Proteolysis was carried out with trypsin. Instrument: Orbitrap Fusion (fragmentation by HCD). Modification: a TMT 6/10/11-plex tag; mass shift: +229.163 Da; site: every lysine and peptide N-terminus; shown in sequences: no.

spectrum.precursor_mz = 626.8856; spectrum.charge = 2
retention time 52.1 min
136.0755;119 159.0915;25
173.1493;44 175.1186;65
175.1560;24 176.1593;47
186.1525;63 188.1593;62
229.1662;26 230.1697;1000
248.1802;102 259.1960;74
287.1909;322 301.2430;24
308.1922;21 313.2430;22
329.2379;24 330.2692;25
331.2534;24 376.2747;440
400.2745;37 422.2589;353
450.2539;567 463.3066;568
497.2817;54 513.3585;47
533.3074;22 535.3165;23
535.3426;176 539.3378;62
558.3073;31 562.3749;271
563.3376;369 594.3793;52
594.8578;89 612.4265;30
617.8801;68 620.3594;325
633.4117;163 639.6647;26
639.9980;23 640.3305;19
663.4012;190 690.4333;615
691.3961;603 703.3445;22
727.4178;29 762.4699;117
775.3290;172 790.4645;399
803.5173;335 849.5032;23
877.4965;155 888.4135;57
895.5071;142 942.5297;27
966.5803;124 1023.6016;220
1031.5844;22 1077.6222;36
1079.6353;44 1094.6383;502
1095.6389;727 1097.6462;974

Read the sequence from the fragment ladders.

The 2+ precursor ion, m/z 626.8856, has neutral mass 1251.757 Da.

The y-ion series, read from the C-terminus, with a start of 19.018 (water plus a proton):
y1 376.2747: +357.2569 = K(+229.16)
y2 463.3066: +87.0319 = S
y3 562.3749: +99.0683 = V
y4 633.4117: +71.0368 = A
y5 690.4333: +57.0216 = G
y6 803.5173: +113.0840 = L/I
y7 966.5803: +163.0630 = Y
MH+ minus the last y ion: 286.18 = G with the terminal +229.16

b ladder, read from the N-terminal end, beginning with a proton (1.007):
b1 287.1909: +286.1836 = G with the terminal +229.16
b2 450.2539: +163.0630 = Y
b3 563.3376: +113.0837 = L/I
b4 620.3594: +57.0218 = G
b5 691.3961: +71.0367 = A
b6 790.4645: +99.0684 = V
b7 877.4965: +87.0320 = S
Spacing between the final b ion and MH+ minus water: 357.26 = K(+229.16)

Peptide matched to the spectrum: GYLGAVSK, computed mass 1251.759 Da. The steps do not tell L from I, so the letters chosen there are not shown by the ladders.

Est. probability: 0.99
Fragment assignments:
  376.2747 y1
  463.3066 y2
  562.3749 y3
  633.4117 y4
  690.4333 y5
  803.5173 y6
  966.5803 y7
  287.1909 b1
  450.2539 b2
  563.3376 b3
  620.3594 b4
  691.3961 b5
  790.4645 b6
  877.4965 b7
  259.1960 a1
  422.2589 a2
  535.3426 a3
  663.4012 a5
  762.4699 a6
  849.5032 a7
  617.8801 p-H2O^2
  136.0755 imm. Y
  230.1697 intact tag